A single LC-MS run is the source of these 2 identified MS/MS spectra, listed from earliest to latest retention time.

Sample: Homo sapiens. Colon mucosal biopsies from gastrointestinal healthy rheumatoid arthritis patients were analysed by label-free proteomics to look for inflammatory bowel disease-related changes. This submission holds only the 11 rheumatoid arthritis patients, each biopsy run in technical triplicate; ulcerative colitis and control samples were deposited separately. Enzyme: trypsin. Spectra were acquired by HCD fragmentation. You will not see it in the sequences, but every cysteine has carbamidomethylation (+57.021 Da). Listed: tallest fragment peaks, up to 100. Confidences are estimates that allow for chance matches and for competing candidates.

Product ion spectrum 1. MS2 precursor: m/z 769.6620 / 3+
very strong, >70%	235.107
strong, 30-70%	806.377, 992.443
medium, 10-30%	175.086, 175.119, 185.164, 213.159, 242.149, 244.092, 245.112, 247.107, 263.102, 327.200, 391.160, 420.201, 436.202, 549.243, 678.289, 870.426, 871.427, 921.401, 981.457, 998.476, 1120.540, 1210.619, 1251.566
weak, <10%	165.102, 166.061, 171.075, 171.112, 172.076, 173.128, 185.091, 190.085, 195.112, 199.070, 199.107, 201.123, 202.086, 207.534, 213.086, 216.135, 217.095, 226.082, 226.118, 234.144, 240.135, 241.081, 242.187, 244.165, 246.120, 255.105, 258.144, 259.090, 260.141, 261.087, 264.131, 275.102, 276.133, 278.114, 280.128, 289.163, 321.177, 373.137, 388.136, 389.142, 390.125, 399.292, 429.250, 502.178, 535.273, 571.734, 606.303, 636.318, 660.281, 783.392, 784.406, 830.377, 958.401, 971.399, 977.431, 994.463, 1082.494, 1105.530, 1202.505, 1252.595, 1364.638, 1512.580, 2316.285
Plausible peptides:
- DFQYNEEEMKADKEEMNR as its M+1 isotope: high
PTMs: none; Theoretical neutral mass: 2304.9627 Da; Share of listed intensity explained: 50%; Bonds covered: 11 of 17; From protein: V-type proton ATPase subunit C 1 (ATP6V1C1, P21283); Protein's organism: Homo sapiens
Fragment assignments:
175.119  y1+
226.082  internal-NE-H2O
235.107  a2+
240.135  internal-KE-H2O
241.081  internal-EE-H2O
244.092  internal-NE
258.144  internal-KE
259.090  internal-EE
260.141  internal-MK
263.102  b2+
276.133  internal-FQ
278.114  internal-YN
289.163  y2+
373.137  internal-NEE
388.136  internal-EEE
391.160  b3+
420.201  y3+
502.178  internal-NEEE
549.243  y4+
660.281  y5-H2O+
678.289  y5+
806.377  y6+
921.401  y7+
958.401  y15++
992.443  y8+
1120.540  y9+

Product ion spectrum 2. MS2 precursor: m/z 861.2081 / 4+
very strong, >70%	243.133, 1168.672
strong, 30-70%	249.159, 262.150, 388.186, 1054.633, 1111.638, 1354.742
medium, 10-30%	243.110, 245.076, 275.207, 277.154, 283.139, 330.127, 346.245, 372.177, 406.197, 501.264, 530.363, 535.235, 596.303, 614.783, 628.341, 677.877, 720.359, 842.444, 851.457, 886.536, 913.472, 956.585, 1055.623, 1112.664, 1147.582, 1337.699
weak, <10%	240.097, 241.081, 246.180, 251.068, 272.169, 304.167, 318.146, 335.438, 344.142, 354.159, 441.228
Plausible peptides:
- ELYLEEALQNERDLLGTVWGGPANLEAIAKK as its M+1 isotope: high
PTMs: none; Theoretical neutral mass: 3439.7987 Da; Share of listed intensity explained: 71%; Bonds covered: 10 of 30; From protein: Ethylmalonyl-CoA decarboxylase (ECHDC1, Q9NTX5); Protein's organism: Homo sapiens
Fragment assignments:
243.110  internal-QN
243.133  b2+
249.159  internal-LY-CO
275.207  y2+
277.154  internal-LY
283.139  internal-PAN
330.127  internal-EEA
346.245  y3+
372.177  internal-LEE
388.186  b3-H2O+
406.197  b3+
501.264  b4-H2O+
530.363  y5+
535.235  internal-YLEE
596.303  internal-PANLEA
677.877  y13++
886.536  y8+
1054.633  y10+
1111.638  y11+
1168.672  y12+
1337.699  y13-NH3+
1354.742  y13+